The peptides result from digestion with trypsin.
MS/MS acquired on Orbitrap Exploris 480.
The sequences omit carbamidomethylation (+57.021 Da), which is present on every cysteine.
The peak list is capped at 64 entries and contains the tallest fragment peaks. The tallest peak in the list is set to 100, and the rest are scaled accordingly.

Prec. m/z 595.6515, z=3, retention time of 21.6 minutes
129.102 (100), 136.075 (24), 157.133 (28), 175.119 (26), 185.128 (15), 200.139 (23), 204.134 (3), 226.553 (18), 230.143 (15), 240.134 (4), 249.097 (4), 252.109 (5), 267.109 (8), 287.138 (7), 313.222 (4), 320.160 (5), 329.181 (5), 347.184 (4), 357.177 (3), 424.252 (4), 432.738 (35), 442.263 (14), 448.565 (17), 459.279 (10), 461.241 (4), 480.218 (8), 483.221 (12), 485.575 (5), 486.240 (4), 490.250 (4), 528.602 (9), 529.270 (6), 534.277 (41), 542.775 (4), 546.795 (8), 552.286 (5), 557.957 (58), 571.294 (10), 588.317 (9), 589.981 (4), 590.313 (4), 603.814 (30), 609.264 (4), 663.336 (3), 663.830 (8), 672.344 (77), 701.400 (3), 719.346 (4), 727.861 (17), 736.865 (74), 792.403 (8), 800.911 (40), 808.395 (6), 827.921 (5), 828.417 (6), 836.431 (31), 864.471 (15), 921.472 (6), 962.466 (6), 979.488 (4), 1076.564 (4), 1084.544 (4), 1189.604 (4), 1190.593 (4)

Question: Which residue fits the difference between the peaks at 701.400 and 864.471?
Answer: The match is tyrosine (Y): gap 163.071, residue mass 163.063.

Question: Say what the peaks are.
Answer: 175.119: y1 +R; 459.279: y4 +AGR; 230.143: y4^2+; 588.317: y5 +E; 701.400: y6 +I; 864.471: y7 +Y; 432.738: y7^2+; 979.488: y8 +D; 490.250: y8^2+; 546.795: y9^2+ +I; 603.814: y10^2+ +N; 672.344: y11^2+ +H; 736.865: y12^2+ +E; 800.911: y13^2+ +K; 534.277: y13^3+; 836.431: y14^2+ +A; 557.957: y14^3+; 185.128: b2 +IA; 313.222: b3 +K; 442.263: b4 +E; 347.184: b6^2+ +HN; 921.472: b8 +ID; 461.241: b8^2+; 1084.544: b9 +Y; 542.775: b9^2+; 663.830: b11^2+ +IE; 727.861: b13^2+ +AG; 571.294: y5-NH3; 962.466: y8-NH3; 1189.604: y10-NH3; 663.336: y11-H2O^2+; 792.403: y13-NH3^2+; 827.921: y14-NH3^2+; 424.252: b4-H2O; 590.313: b10-H2O^2+; 719.346: b13-NH3^2+; 157.133: a2; 589.981: p-NH3^3+; 200.139: AK internal; 249.097: EH-H2O internal; 252.109: HN internal; 267.109: EH internal; 329.181: AKE internal; 480.218: HNID internal; 136.075: immonium Y; 828.417: y14-NH3^2+ 13C

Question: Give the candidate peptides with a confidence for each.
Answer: IAKEHNIDYIEAGRR - high, 99%